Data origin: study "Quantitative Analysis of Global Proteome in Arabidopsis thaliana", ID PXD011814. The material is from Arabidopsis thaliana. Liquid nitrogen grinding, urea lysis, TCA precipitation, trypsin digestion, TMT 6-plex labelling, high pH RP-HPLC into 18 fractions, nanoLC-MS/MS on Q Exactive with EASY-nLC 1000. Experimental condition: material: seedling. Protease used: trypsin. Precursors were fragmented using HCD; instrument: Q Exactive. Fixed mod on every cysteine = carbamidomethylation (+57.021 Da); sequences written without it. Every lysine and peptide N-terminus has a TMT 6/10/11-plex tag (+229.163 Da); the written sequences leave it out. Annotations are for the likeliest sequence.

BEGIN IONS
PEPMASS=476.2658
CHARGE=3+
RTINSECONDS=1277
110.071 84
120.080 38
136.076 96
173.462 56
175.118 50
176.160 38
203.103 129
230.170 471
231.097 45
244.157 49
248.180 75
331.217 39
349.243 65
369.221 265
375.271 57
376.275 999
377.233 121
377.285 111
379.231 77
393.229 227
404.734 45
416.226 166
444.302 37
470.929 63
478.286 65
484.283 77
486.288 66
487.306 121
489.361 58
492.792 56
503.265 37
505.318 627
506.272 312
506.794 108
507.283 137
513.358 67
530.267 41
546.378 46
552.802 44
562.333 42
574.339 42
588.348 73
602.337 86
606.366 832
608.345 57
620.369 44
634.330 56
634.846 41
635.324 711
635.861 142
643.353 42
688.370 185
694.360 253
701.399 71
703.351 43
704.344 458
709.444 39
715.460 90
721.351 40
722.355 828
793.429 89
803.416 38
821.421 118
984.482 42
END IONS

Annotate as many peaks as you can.
y1 at 376.275 | y2 at 505.318 | y3 at 606.366 | b3 at 635.324 | b4 at 722.355 | b5 at 821.421 | y2-H2O at 487.306 | y2-H2O++ at 244.157 | b4-H2O at 704.344 | b5-H2O at 803.416 | a1 at 349.243 | a2 at 478.286 | a4 at 694.360 | a5 at 793.429 | int. TE-CO at 203.103 | int. TE at 231.097 | imm F at 120.080 | intact tag at 230.170

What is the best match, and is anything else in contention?
FEESVTEK
Probability correct: 99%

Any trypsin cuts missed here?
No site was missed.

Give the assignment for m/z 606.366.
What appears at m/z 606.366 is y3, namely the last 3 residues (TEK), charge 1+.